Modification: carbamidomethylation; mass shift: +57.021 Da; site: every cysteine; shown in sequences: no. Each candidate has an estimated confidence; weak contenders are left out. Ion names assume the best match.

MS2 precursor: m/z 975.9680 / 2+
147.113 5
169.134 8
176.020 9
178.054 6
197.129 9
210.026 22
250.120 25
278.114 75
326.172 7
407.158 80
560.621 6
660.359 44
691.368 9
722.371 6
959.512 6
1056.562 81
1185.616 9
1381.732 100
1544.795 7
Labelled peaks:
147.11 y1
169.13 internal-PV-CO
197.13 internal-PV
250.12 a2
278.11 b2
326.17 internal-PVE
407.16 b3
660.36 y6
691.37 y13 2+
959.51 y9
1056.56 y10
1185.62 y11
1381.73 y13
1544.80 y14
Peptide candidates:
  NYEYPVEPGLEPSETVK	near certain, 99%
Calculated monoisotopic mass: 1949.9258 Da | Precursor error: -2.2 ppm | Bond coverage: 8 of 16 | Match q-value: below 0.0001 | Neutral mass: 1949.921 Da

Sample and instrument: Protease: trypsin. Acquisition instrument: Q Exactive.